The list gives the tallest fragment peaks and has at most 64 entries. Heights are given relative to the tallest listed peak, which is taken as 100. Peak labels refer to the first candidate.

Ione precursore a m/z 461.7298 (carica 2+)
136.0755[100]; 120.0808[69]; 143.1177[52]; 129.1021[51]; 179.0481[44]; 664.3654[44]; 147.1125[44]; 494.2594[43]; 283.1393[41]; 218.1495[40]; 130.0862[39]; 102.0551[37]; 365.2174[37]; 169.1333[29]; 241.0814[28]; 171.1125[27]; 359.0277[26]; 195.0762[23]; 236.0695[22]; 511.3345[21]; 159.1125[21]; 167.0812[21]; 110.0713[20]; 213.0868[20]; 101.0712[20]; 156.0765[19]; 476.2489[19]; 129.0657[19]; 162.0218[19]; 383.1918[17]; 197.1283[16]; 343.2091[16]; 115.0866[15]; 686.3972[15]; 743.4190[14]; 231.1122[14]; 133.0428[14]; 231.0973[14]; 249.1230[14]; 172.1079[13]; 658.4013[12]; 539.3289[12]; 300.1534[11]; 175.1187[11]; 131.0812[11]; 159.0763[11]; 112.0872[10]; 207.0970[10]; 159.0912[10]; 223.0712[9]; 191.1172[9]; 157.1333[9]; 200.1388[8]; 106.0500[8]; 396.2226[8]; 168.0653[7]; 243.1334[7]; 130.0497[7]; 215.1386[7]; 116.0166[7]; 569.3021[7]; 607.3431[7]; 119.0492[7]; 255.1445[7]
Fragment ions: y1 147.1125; y2 218.1495; y3 365.2174; y4 494.2594; y5 607.3431; y6 664.3654; y1-H2O 129.1021; y1-NH3 130.0862; y2-H2O 200.1388; y4-H2O 476.2489; b2-H2O 241.0814; a1 102.0551; a2 231.0973; int EGL 300.1534; imm. F 120.0808
Sequences that fit: {"EEGLEFAK": "99%"}
Mass error: +0.7 ppm | Explained intensity: 36% | Bonds covered: 6 of 7 | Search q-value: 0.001 | Source protein: small monomeric GTPase (Bma-rab-18, A0A1I9G785)

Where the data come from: The sample under study is from Brugia malayi. Sample conditions: material: microfilariae; time: microfilariae; treatment: PNGase F deglycosylation in 18O water; extract: total tryptic peptides (no enrichment). Protease: trypsin. Which instrument and fragmentation? Q Exactive and HCD.